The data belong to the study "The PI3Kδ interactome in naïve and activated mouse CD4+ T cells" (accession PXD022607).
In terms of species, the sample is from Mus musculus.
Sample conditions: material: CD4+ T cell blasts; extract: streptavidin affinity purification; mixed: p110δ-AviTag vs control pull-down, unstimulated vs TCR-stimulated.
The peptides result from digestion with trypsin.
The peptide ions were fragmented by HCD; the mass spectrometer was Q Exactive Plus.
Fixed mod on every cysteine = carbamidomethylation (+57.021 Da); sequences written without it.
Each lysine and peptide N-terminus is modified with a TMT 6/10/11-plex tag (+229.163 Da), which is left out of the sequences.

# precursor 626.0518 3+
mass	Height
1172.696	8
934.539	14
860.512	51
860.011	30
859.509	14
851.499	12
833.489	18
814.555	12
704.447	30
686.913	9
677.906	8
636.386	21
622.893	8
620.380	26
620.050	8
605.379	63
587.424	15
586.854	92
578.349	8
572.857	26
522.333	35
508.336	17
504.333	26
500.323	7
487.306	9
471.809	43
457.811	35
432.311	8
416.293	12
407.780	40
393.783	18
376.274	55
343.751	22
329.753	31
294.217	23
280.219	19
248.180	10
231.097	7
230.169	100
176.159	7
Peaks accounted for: 230.169 cleaved tag, 231.097 int TE, 294.217 b1 2+, 343.751 b2 2+, 376.274 y1, 407.780 b3 2+, 471.809 b4 2+, 487.306 y2-NH3, 504.333 y2, 522.333 b5 2+, 586.854 b6 2+, 587.424 b1, 605.379 y3, 620.050 parent-H2O 3+, 620.380 parent-NH3 3+, 636.386 b7 2+, 677.906 b8-H2O 2+, 686.913 b8 2+, 704.447 y4, 814.555 b3, 833.489 y5, 934.539 y6, 1172.696 b6
Suggested sequence: KVQQTEVTQK (prob. 99%)
Elemental formula: C74[13C]12H149N18[15N]3O24; Share of listed intensity explained: 68%; Cleavages seen: 9 of 9; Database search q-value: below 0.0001; Species: Mus musculus; Precursor neutral mass: 1875.134 Da